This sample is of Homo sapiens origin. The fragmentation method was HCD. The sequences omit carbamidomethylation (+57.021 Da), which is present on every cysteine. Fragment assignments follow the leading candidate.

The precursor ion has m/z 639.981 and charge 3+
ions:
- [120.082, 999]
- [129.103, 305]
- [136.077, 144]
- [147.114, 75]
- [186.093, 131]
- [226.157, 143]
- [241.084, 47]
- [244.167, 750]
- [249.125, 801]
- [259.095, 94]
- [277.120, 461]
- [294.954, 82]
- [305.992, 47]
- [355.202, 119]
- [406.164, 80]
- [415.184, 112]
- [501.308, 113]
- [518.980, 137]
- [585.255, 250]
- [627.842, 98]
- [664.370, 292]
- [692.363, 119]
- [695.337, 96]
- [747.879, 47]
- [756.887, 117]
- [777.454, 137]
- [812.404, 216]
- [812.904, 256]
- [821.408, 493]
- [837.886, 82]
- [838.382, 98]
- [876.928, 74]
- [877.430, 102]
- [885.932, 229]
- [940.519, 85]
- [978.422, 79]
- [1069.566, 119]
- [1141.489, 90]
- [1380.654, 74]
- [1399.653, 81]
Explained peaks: y1 at 147.114, y2 at 244.167, y4 at 501.308, y5 at 664.370, y6 at 777.454, y7 at 940.519, y8 at 1069.566, y10^2+ at 627.842, y11^2+ at 692.363, y12^2+ at 756.887, y13^2+ at 821.408, y14^2+ at 885.932, b2 at 277.120, b3 at 406.164, b13^2+ at 837.886, y1-18 at 129.103, y2-18 at 226.157, y3-18 at 355.202, y12-18^2+ at 747.879, y13-18^2+ at 812.404, y13-17^2+ at 812.904, y14-18^2+ at 876.928, a2 at 249.125, internal-EE-18 at 241.084, internal-EE at 259.095, imm. F at 120.082, imm. Y at 136.077, b13^2+ isotope at 838.382, y14-18^2+ isotope at 877.430
Best candidate: FEEEEGKEYIYKEPK
Probability: 99%
Mods: none; Explained intensity: 85%; From protein: Dedicator of cytokinesis protein 10 (DOCK10, Q96BY6); Position in protein: 1888-1902; Neutral mass: 1916.921 Da; Stretches of unproven order: G6-K7, K12-E13